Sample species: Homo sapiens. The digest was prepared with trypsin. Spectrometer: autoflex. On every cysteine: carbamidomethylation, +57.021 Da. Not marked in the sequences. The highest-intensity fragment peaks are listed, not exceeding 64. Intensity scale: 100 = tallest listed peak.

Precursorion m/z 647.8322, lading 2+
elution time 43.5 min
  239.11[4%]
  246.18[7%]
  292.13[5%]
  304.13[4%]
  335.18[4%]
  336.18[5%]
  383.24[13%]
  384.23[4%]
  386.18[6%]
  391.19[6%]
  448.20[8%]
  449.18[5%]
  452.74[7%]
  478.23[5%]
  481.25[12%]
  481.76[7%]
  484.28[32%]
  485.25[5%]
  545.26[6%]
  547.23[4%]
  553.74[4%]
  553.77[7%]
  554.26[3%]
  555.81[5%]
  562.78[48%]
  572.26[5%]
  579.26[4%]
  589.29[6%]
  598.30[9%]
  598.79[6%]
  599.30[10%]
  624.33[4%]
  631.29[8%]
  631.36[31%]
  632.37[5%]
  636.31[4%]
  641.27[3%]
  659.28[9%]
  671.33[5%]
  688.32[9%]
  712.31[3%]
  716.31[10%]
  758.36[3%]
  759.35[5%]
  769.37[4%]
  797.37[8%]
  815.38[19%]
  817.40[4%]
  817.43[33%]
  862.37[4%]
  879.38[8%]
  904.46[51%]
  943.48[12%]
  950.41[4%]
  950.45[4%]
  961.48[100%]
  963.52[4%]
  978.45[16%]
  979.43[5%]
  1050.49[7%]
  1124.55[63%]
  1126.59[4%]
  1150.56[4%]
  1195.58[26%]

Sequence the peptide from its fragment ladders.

A neutral mass of 1293.650 Da follows from the precursor at m/z 647.8322 with charge 2+.

Beginning at water plus a proton (19.018), read the y ions from the C-terminus:
y2 246.18: +227.16 = a gap, perhaps K + V
y3 383.24: +137.06 = H
y4 484.28: +101.04 = T
y5 631.36: +147.08 = F
y6 817.43: +186.07 = W
y7 904.46: +87.03 = S
y8 961.48: +57.02 = G
y9 1124.55: +163.07 = Y
y10 1195.58: +71.03 = A
End of the y ladder to MH+: 99.08 = V

b series, read from the N-terminus, starting from a proton (1.007):
b ion 391.19: +390.18 = an open gap
b ion 478.23: +87.04 = S

Putting the steps together: VAYGSWFTH[227.16]. This is not a full sequence.

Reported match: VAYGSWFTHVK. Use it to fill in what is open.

Gap 227.16 -> VK (227.163)
The whole peptide comes to 1293.651 Da, against 1293.650 measured.

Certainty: confident
Labelled peaks: [(961.48, "y8"), (1124.55, "y9"), (904.46, "y7"), (562.78, "y9 2+"), (817.43, "y6"), (484.28, "y4"), (631.36, "y5"), (1195.58, "y10"), (383.24, "y3"), (943.48, "y8-H2O"), (481.25, "y8 2+"), (598.30, "y10 2+"), (246.18, "y2"), (553.77, "y9-H2O 2+"), (452.74, "y7 2+"), (391.19, "b4"), (589.29, "y10-H2O 2+"), (572.26, "internal WFTH"), (292.13, "internal AYG"), (478.23, "b5"), (239.11, "internal TH"), (554.26, "y9-NH3 2+")]